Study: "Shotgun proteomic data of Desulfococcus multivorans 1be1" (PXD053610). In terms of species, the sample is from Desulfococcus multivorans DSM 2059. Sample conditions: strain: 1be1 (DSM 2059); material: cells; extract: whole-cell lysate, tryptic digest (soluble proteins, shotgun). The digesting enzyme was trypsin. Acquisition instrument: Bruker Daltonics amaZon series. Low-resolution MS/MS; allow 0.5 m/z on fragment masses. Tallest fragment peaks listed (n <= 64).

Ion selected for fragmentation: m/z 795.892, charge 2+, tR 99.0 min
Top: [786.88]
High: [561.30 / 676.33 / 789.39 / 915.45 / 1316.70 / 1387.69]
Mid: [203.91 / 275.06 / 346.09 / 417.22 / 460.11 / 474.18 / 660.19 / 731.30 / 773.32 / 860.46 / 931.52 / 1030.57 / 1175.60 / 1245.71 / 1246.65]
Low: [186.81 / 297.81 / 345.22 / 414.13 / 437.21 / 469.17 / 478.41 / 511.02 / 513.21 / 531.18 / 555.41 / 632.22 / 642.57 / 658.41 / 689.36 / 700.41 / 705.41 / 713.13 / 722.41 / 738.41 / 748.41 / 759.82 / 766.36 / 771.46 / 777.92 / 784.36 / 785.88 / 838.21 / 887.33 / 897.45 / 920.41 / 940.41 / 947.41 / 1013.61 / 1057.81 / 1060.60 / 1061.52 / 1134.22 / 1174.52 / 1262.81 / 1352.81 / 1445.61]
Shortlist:
* SGIAMAEAAIDSGAAAGK, confident
PTMs: none
Share of listed intensity explained: 81%
Cleavages seen: 12 of 17
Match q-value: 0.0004
From protein: Anthranilate phosphoribosyltransferase (trpD, S7TBM8)
Species: Desulfococcus multivorans
Neutral mass: 1589.769 Da
Order taken from the database: S1-M5, G17-K18
Peak labels: {"203.91": "y2", "275.06": "y3", "346.09": "y4", "417.22": "y5", "460.11": "b5", "474.18": "y6", "513.21": "b6-H2O", "531.18": "b6", "561.30": "y7", "660.19": "b7", "676.33": "y8", "731.30": "b8", "771.46": "y9-H2O", "784.36": "b9-H2O", "786.88": "precursor-H2O++", "789.39": "y9", "860.46": "y10", "897.45": "b10-H2O", "915.45": "b10", "931.52": "y11", "1030.57": "b11", "1060.60": "y12", "1061.52": "y12 isotope", "1174.52": "b13", "1245.71": "b14", "1246.65": "b14 isotope", "1316.70": "b15", "1387.69": "b16"}